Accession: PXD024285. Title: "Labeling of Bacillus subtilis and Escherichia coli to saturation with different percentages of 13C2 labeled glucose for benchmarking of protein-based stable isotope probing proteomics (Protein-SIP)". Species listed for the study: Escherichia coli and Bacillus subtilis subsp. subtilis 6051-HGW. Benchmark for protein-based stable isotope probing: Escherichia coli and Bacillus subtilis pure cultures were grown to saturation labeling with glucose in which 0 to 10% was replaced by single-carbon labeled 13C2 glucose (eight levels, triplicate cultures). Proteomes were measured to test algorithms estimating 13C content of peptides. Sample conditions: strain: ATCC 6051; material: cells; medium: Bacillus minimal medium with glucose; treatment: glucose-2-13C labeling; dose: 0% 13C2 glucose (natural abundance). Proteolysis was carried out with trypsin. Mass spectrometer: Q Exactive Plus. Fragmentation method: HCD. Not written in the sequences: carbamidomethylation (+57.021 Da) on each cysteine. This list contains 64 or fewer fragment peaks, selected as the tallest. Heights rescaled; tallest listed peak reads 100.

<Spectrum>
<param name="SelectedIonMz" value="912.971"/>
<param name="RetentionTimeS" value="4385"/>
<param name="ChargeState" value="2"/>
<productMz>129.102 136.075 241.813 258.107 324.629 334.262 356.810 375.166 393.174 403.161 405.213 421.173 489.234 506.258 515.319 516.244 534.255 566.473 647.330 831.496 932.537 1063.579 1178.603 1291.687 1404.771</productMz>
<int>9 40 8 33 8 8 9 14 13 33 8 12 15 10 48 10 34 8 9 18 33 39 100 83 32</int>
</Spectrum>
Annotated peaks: 515.32: y5+ | 831.50: y8+ +TSK | 932.54: y9+ +T | 1063.58: y10+ +M | 1178.60: y11+ +D | 1291.69: y12+ +I | 1404.77: y13+ +L | 258.11: b3+ +EGA | 421.17: b4+ +Y | 534.26: b5+ +L | 129.10: y1-H2O+ | 403.16: b4-H2O+ | 516.24: b5-H2O+ | 393.17: a4+ | 506.26: a5+ | 405.21: internal-GAYL | 136.08: Y immonium
Candidates:
* EGAYLIDMTTSKPSLAK	firm, 99%
Modified residues: none
Chemical formula: C80H133N19O27S
Bond coverage: 8 of 16
Protein: Uncharacterized oxidoreductase YkwC (ykwC, O34948)
Position in protein: 88-104